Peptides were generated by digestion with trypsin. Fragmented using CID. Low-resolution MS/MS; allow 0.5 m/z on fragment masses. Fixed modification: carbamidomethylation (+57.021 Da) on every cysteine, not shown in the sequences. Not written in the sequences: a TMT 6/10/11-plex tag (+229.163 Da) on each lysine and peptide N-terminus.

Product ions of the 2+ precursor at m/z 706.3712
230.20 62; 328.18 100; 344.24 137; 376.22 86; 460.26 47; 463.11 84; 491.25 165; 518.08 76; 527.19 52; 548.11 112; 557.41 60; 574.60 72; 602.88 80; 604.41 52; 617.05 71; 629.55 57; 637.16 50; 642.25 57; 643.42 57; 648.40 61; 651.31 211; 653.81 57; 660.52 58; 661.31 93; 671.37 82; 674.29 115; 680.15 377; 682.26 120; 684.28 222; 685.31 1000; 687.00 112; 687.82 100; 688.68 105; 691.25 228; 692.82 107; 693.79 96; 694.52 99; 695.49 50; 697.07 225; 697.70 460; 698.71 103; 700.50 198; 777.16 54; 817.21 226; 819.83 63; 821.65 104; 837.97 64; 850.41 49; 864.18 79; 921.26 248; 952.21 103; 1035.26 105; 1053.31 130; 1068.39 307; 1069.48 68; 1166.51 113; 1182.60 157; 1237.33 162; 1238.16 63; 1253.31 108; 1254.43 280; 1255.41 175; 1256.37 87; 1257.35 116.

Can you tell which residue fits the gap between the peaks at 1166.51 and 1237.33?
The separation is 70.82, consistent with alanine (A) at residue mass 71.04.

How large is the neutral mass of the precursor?
1410.728 Da, found by subtracting 1.00728 from the m/z and multiplying the difference by 2.

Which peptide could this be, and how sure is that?
  NFGCPFTLAR	0.99

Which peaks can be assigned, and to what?
697.70 is precursor-H2O(2+) | 680.15 is a4 | 1068.39 is y9 | 921.26 is y8 | 691.25 is b4-NH3 | 491.25 is b2 | 1237.33 is b9 | 344.24 is b1 | 1053.31 is b7 | 1166.51 is b8 | 548.11 is b3 | 1035.26 is b7-H2O | 952.21 is b6 | 463.11 is a2 | 864.18 is y7 | 1069.48 is y9 isotope | 1238.16 is b9 isotope | 777.16 is a5 | 460.26 is y4

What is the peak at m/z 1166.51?
m/z: 1166.51 | Ion: b8 | Description: the first 8 residues (NFGCPFTL), charge 1+

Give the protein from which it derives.
F-box only protein 30 (Fbxo30, Q8BJL1), residues 65 to 74.

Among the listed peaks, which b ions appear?
b1, b2, b3, b6, b7, b8 and b9.

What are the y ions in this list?
y4, y7, y8 and y9.